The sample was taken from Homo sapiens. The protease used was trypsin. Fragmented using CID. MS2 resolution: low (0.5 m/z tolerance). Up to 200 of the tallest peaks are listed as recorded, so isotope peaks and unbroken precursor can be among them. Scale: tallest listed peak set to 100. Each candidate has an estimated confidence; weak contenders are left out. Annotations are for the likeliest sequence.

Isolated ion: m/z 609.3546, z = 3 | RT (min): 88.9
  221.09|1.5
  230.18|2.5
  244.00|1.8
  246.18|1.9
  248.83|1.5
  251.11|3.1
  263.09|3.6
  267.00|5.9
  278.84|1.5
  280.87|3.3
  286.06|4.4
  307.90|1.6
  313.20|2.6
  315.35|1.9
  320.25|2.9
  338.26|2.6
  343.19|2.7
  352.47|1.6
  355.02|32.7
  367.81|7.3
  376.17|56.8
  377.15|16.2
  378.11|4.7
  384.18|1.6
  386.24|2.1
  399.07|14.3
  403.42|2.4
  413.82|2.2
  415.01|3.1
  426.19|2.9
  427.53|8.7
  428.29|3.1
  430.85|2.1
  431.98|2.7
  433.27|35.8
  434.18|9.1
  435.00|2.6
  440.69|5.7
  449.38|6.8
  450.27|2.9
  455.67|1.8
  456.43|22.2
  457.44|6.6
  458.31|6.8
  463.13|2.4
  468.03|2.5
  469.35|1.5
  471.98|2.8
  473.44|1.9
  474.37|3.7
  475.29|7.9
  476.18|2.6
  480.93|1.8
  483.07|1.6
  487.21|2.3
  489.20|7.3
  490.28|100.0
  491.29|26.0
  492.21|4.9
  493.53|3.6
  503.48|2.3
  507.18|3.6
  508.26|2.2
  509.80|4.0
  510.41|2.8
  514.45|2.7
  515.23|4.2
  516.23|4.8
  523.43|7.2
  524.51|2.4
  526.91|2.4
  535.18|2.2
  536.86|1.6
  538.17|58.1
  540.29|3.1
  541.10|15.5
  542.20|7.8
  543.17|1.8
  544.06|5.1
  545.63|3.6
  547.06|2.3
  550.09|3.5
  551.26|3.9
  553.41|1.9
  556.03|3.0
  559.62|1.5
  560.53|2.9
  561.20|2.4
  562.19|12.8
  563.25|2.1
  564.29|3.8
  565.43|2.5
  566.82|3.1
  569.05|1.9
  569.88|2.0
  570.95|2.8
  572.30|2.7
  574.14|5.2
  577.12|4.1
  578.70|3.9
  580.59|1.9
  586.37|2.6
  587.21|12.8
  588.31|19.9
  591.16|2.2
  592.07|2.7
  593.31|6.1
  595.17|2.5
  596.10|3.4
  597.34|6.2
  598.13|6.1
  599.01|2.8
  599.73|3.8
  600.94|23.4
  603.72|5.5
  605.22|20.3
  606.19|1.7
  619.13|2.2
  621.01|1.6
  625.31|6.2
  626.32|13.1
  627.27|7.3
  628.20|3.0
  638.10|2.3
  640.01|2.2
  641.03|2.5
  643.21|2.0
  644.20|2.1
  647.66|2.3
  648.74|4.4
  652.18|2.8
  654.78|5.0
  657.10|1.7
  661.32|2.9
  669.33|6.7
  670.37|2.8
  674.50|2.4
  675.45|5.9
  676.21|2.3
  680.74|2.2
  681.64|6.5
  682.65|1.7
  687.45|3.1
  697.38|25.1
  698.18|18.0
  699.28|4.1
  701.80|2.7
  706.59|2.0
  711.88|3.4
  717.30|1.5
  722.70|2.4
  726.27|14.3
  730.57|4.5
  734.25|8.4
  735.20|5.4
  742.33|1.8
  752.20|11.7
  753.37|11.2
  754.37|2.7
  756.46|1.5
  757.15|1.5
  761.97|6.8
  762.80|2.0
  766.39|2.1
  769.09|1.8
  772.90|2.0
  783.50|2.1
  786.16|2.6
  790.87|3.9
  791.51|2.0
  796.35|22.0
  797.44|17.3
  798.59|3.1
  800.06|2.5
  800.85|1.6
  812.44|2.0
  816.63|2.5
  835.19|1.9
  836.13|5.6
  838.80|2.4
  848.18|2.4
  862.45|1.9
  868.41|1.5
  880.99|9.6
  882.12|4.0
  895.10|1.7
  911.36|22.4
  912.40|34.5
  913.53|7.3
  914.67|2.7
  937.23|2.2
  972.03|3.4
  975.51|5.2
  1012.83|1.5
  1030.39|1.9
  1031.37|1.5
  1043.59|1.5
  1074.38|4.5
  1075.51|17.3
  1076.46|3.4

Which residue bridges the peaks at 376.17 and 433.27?
Difference 57.10, in line with glycine (G) (residue mass 57.02).

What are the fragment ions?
{"376.17": "y1 +K[TMT6plex]", "433.27": "y2 +G", "490.28": "y3 +G", "605.22": "y4 +D", "752.20": "y5 +F", "600.94": "y9 2+", "343.19": "b1 +[TMT6plex]-L", "626.32": "b4 +IGL", "796.35": "b6 +AV", "399.07": "b6 2+", "911.36": "b7 +D", "538.17": "b8 2+ +Y", "726.27": "b12 2+", "587.21": "y4-H2O", "588.31": "y4-NH3", "734.25": "y5-H2O", "456.43": "b7 2+ or b2", "697.38": "b5 or b11 2+", "377.15": "y1 isotope", "434.18": "y2 isotope", "491.29": "y3 isotope", "606.19": "y4 isotope"}

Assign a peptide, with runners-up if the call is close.
#1 [TMT6plex]-LIGLAVDYFDGGK[TMT6plex]	confident, 99%

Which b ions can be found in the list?
b1, b4, b6, b7, b8 and b12.